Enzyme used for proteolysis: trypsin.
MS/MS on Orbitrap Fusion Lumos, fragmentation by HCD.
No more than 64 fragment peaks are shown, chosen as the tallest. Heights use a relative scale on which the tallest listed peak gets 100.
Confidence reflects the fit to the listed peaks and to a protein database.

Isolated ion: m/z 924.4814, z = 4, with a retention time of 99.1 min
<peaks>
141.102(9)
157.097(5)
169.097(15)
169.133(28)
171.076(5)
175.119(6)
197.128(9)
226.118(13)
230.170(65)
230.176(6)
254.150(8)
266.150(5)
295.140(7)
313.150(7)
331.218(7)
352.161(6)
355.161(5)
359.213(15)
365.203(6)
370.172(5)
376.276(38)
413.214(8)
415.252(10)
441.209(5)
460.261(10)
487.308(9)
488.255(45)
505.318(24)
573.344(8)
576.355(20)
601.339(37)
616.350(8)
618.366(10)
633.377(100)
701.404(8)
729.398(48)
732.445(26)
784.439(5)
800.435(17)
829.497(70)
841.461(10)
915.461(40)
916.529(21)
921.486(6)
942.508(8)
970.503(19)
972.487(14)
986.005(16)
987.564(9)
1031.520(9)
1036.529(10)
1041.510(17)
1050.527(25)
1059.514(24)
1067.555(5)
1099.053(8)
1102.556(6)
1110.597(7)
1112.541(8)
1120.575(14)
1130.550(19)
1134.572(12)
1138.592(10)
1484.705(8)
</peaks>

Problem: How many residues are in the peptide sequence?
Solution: Length: 32 residues.

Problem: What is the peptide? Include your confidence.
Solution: [TMT6plex]-EELQAN[Deamidated]GSAPAADK[TMT6plex]EEPAPAGSGAASPVGAEK[TMT6plex] [high, 99%]

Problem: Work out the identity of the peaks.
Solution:
141.102,int. AP-CO
157.097,int. VG
169.097,int. AP
169.133,int. PV-CO
197.128,int. PV
226.118,int. PAG
230.170,tag ion
254.150,int. PVG
266.150,int. PAP
313.150,int. GSAP
331.218,a1
355.161,int. PAAD
359.213,b1
370.172,int. PAGSG
376.276,y1
415.252,y6++
441.209,int. PAGSGA
460.261,a2
487.308,y2-H2O
488.255,b2
505.318,y2
573.344,a3
576.355,y3
601.339,b3
616.350,y4-NH3
633.377,y4
701.404,a4
729.398,b4
732.445,y5
800.435,b5
829.497,y6
841.461,int. PAADK[TMT6plex]E
915.461,b6
916.529,y7
921.486,b14++
972.487,b7
986.005,b15++
987.564,y8
1031.520,a8
1041.510,b8-H2O
1050.527,b16++
1059.514,b8
1099.053,b17++
1102.556,a9
1112.541,b9-H2O
1130.550,b9
1134.572,b18++
1484.705,b13

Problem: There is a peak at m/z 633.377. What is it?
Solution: Identity of m/z 633.377: y4 - the last 4 residues (GAEK), charge 1+.

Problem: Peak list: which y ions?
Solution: y1, y2, y3, y4, y5, y6, y7 and y8.

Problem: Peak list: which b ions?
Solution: b1, b2, b3, b4, b5, b6, b7, b8, b9, b13, b14, b15, b16, b17 and b18.